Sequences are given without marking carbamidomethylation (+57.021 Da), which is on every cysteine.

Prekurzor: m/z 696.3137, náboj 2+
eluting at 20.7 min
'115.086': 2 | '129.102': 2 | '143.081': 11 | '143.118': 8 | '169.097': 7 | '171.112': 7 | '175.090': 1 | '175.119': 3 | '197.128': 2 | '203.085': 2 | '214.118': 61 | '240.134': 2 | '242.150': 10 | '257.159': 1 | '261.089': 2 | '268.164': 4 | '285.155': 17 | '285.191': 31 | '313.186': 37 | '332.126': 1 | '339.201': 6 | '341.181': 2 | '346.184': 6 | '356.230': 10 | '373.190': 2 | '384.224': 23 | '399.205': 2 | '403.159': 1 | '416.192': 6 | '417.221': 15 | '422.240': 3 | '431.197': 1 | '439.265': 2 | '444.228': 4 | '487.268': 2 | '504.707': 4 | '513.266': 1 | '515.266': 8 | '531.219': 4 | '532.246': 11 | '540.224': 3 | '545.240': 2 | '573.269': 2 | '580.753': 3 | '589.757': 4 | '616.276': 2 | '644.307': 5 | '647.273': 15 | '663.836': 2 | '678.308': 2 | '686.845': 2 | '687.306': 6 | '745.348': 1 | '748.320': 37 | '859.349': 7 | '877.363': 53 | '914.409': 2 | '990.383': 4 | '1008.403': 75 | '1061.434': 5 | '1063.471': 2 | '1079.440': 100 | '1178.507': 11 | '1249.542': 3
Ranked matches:
1) AAAVAMETDDAGNR (firm)
Modifications: none; Calculated monoisotopic mass: 1390.6147 Da; Error: -1.3 ppm; Cleavages seen: 11 of 13
Fragment ions: 175.119 is y1; 346.184 is y3; 417.221 is y4; 532.246 is y5; 647.273 is y6; 748.320 is y7; 877.363 is y8; 1008.403 is y9; 504.707 is y9++; 1079.440 is y10; 540.224 is y10++; 1178.507 is y11; 589.757 is y11++; 1249.542 is y12; 143.081 is b2; 214.118 is b3; 313.186 is b4; 384.224 is b5; 515.266 is b6; 644.307 is b7; 745.348 is b8; 859.349 is y8-H2O; 1061.434 is y10-H2O; 531.219 is y10-H2O++; 580.753 is y11-H2O++; 616.276 is y12-H2O++; 115.086 is a2; 285.191 is a4; 356.230 is a5; 487.268 is a6; 687.306 is p-H2O++; 143.118 is int. AV-CO; 171.112 is int. AV; 175.090 is int. AM-CO; 203.085 is int. AM; 242.150 is int. AAV; 261.089 is int. ME; 332.126 is int. AME; 373.190 is int. AVAM; 431.197 is int. VAME

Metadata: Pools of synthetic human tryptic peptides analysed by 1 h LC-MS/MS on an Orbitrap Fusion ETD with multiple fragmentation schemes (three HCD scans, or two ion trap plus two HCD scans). Recorded for this sample: run type: standard. Fragmented by HCD. Material: synthetic peptides.